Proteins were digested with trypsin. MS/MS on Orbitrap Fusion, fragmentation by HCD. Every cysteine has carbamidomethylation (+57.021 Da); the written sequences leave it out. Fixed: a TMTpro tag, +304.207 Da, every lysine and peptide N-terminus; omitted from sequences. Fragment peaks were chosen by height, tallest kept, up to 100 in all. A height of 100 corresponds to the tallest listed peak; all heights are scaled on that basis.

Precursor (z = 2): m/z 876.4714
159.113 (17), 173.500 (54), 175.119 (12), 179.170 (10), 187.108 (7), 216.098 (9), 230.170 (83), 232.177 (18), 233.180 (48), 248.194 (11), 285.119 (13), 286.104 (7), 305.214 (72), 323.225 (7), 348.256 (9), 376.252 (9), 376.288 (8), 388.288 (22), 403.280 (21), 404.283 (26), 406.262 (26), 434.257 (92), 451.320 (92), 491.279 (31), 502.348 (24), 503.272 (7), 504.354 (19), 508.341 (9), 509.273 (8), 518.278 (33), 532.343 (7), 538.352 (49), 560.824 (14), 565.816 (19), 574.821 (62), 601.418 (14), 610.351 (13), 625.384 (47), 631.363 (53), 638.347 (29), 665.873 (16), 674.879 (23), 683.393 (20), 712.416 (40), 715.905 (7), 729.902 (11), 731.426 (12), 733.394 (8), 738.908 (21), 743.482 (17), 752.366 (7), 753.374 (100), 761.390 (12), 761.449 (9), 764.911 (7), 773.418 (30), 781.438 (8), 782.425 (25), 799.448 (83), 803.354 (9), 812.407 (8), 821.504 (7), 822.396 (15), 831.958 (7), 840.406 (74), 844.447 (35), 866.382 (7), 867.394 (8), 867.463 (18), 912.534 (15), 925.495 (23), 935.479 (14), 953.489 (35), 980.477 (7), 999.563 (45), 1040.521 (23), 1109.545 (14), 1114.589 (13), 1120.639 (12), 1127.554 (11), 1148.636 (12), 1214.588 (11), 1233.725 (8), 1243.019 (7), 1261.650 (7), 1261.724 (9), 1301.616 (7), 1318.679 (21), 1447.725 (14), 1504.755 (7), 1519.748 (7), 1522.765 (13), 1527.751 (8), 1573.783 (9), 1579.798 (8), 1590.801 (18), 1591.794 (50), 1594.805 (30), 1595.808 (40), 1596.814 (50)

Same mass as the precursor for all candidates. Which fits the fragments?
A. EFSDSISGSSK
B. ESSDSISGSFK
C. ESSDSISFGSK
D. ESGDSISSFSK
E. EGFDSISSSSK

Option: E; peptide: EGFDSISSSSK. The b and y ions that match come to 8 for A, 4 for B, 6 for C, 7 for D and 20 for E.

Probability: 99%
What each peak is: 451.320: y(1), 538.352: y(2), 625.384: y(3), 712.416: y(4), 799.448: y(5), 912.534: y(6), 999.563: y(7), 1114.589: y(8), 1261.650: y(9), 1318.679: y(10), 434.257: b(1), 491.279: b(2), 638.347: b(3), 753.374: b(4), 840.406: b(5), 953.489: b(6), 1040.521: b(7), 1127.554: b(8), 1214.588: b(9), 1301.616: b(10), 781.438: y(5)-H2O, 782.425: y(5)-NH3, 822.396: b(5)-H2O, 935.479: b(6)-H2O, 1109.545: b(8)-H2O, 406.262: a(1), 610.351: a(3), 812.407: a(5), 925.495: a(6), 867.463: prec-H2O²⁺, 305.214: cleaved tag